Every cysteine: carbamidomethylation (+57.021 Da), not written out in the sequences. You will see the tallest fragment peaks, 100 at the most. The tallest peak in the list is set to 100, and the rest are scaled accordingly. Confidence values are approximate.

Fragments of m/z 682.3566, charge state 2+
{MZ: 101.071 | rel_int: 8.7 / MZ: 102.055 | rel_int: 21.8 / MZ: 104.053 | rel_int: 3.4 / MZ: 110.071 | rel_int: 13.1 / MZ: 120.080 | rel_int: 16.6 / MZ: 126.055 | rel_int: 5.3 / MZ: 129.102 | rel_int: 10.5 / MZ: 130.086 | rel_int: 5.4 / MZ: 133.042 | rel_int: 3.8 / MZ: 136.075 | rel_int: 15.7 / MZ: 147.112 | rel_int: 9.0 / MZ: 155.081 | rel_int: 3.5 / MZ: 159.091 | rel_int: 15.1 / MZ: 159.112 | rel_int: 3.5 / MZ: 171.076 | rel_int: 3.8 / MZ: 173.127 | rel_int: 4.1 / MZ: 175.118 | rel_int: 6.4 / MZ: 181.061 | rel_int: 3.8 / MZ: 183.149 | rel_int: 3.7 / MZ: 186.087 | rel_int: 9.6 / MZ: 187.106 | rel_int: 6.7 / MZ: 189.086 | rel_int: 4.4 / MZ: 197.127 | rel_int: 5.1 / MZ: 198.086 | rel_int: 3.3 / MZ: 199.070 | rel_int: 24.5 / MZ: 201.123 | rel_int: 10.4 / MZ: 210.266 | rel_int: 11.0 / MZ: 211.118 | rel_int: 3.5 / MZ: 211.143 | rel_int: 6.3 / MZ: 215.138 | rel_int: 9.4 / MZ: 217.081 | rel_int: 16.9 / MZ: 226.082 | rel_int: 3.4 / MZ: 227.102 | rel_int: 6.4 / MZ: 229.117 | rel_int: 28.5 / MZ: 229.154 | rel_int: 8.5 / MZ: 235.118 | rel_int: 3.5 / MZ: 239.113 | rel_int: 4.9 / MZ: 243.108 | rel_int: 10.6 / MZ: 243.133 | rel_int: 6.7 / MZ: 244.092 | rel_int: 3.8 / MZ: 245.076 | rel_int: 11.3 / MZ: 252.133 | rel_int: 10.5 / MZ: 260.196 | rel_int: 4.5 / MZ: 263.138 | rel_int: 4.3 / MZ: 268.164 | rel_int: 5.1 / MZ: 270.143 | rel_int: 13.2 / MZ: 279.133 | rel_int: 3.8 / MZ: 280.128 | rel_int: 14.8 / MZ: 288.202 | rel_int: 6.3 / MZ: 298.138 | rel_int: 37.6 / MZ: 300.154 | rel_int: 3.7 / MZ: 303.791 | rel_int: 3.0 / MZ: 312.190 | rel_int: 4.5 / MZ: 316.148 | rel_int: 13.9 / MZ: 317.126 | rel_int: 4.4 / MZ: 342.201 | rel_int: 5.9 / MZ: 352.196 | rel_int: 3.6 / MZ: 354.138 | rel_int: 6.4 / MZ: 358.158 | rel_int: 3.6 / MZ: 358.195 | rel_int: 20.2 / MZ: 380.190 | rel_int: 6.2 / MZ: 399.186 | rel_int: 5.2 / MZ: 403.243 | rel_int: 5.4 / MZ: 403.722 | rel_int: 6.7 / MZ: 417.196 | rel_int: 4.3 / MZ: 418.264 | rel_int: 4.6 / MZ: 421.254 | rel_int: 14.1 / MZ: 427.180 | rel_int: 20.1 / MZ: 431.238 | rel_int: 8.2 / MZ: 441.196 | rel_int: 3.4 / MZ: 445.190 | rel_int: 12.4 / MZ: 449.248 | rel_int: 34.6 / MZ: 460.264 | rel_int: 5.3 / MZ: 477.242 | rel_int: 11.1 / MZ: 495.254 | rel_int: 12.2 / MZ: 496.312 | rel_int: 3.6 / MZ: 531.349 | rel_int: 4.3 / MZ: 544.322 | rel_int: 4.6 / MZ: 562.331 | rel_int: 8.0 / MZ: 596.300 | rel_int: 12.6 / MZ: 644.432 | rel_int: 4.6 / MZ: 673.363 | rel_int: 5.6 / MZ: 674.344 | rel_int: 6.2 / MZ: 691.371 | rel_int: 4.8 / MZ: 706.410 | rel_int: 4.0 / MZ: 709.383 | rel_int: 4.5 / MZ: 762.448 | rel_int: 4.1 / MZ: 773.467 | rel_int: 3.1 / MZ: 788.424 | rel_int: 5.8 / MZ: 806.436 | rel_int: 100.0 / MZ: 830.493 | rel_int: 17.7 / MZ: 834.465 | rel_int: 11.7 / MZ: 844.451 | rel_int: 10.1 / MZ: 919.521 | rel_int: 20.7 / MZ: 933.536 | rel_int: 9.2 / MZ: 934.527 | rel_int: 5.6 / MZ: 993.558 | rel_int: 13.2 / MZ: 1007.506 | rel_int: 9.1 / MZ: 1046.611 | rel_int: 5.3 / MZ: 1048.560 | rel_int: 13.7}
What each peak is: y3 = 358.195; y4 = 495.254; y5 = 596.300; y6 = 709.383; y7 = 806.436; y7²⁺ = 403.722; y8 = 919.521; y8²⁺ = 460.264; y9 = 1048.560; b2 = 217.081; b3 = 316.148; b4 = 445.190; y2-H2O = 243.133; y4-H2O = 477.242; y6-H2O = 691.371; y7-H2O = 788.424; b2-H2O = 199.070; b3-H2O = 298.138; b4-H2O = 427.180; a1 = 102.055; a2 = 189.086; a4 = 417.196; internal SV-CO = 159.112; internal LP-CO = 183.149; internal SV = 187.106; internal LT-H2O = 197.127; internal VE-CO = 201.123; internal TH-CO = 211.118; internal LP = 211.143; internal LT = 215.138; internal PE = 227.102; internal VE = 229.117; internal HP = 235.118; internal TH = 239.113; internal PLT = 312.190; internal VEL = 342.201; internal LTH = 352.196; internal PLTH = 449.248; imm(H) = 110.071
Ranking:
#1 ESVELPLTHPEL, 0.99
Elemental formula: C61H98N14O21; Precursor mass error: -3.3 ppm; Bond coverage: 8 of 11; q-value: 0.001

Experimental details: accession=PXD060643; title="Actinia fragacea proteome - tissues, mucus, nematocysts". Material from Actinia fragacea was analysed. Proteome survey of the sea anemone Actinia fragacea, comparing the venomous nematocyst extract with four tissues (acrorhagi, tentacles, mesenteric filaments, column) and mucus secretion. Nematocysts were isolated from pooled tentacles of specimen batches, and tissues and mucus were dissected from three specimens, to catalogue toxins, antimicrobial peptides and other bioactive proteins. Conditions of this sample: extract: SDT buffer protein extract, trypsin digest. Protein cleavage by trypsin. Mass spectrometer: Q Exactive HF. Fragmentation method: HCD.